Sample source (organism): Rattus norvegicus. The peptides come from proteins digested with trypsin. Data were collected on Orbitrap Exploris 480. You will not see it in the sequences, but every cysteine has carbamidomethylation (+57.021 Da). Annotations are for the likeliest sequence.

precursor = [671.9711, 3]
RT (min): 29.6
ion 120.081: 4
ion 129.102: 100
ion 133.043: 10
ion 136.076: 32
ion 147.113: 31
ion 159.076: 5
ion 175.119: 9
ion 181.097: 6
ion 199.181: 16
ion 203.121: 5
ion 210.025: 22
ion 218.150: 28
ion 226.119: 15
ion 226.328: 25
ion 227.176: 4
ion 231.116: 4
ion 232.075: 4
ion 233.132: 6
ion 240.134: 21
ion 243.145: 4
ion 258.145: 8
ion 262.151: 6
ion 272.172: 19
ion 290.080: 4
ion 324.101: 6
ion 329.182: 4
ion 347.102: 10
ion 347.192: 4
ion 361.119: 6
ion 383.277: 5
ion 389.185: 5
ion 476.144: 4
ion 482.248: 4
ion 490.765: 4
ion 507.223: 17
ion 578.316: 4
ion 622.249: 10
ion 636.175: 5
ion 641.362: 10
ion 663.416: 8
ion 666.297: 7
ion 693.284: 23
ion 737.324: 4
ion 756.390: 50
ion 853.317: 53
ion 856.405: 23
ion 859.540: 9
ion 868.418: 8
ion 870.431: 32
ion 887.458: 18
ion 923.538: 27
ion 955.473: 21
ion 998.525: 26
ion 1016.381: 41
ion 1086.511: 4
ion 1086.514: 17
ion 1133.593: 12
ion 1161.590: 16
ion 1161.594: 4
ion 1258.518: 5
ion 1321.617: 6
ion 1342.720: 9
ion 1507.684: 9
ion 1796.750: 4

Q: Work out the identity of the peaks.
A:
  147.113 y1 +K
  218.150 y2 +A
  347.192 y3 +E
  507.223 y4 +C
  622.249 y5 +D
  693.284 y6 +A
  853.317 y7 +C
  1016.381 y8 +Y
  1258.518 y10 +NK
  227.176 b2 +LL
  383.277 b3 +R
  641.362 b5 +EE
  756.390 b6 +D
  870.431 b7 +N
  998.525 b8 +K
  1161.590 b9 +Y
  1321.617 b10 +C
  1507.684 b12 +AD
  1796.750 b14 +CE
  129.102 y1-18
  329.182 y3-18
  490.765 b8-18(2+)
  199.181 a2
  1133.593 a9
  666.297 parent-17(3+)
  232.075 int(CA)
  243.145 int(NK)
  290.080 int(CE)
  324.101 int(YC)
  347.102 int(CAD)
  361.119 int(CEA)
  476.144 int(ADCE)
  133.043 imm C(cam)
  136.076 imm Y

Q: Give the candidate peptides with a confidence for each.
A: LLREEDNKYCADCEAK - 99%

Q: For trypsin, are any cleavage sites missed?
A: Number missed: 2, directly after R3 and K8.

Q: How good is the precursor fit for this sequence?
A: theoretical_mz=671.9717; error=-0.8 ppm.

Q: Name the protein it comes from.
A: Small ArfGAP 1 (Smap1, A0ABK0L9X6), residues 126 to 141.